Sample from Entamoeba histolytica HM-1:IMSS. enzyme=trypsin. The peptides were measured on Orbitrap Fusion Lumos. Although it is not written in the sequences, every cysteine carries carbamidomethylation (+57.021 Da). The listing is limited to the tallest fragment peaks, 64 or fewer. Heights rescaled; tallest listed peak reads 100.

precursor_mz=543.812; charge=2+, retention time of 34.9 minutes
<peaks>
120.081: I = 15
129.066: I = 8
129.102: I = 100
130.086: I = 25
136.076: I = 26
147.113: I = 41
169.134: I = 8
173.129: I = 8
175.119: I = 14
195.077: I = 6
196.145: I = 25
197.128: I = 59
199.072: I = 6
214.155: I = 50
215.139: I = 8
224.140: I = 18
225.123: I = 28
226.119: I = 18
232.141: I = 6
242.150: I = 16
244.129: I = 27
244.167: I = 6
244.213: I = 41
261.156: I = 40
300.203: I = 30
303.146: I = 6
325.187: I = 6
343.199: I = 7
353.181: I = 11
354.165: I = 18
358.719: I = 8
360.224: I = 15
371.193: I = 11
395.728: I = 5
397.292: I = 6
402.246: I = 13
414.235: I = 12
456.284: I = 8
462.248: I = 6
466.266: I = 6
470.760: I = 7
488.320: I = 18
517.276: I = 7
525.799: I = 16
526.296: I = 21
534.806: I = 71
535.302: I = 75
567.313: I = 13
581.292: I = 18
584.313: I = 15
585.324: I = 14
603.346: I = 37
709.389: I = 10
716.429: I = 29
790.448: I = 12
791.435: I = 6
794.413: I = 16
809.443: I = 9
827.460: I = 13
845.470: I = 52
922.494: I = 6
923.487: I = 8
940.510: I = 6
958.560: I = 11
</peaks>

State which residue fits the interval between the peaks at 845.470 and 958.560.
Observed difference: 113.090. Matching residue: leucine or isoleucine (L/I). Residue mass: 113.084.

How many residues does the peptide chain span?
Residue count: 9.

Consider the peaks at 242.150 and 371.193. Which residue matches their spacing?
The match is glutamate (E): gap 129.043, residue mass 129.043.

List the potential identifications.
QLELDKVNK
Match probability: 99%

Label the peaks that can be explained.
129.102 y1-H2O | 130.086 y1-NH3 | 147.113 y1 | 214.155 a2 | 224.140 b2-H2O | 225.123 b2-NH3 | 242.150 b2 | 244.129 y2-NH3 | 261.156 y2 | 343.199 a3 | 353.181 b3-H2O | 354.165 b3-NH3 | 358.719 y6²⁺ | 360.224 y3 | 371.193 b3 | 414.235 y7-H2O²⁺ | 456.284 int. LDKV | 462.248 b8-NH3²⁺ | 466.266 b4-H2O | 470.760 b8²⁺ | 488.320 y4 | 534.806 precursor-H2O²⁺ | 535.302 precursor-NH3²⁺ | 581.292 b5-H2O | 603.346 y5 | 709.389 b6-H2O | 716.429 y6 | 809.443 b7-NH3 | 827.460 y7-H2O | 845.470 y7 | 922.494 b8-H2O | 923.487 b8-NH3 | 940.510 b8 | 958.560 y8

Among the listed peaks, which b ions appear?
b2, b3 and b8.

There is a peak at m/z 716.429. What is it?
The peak at m/z 716.429 is the ion y6, which here means the last 6 residues (LDKVNK), charge 1+.

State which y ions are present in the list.
y1, y2, y3, y4, y5, y6, y7 and y8.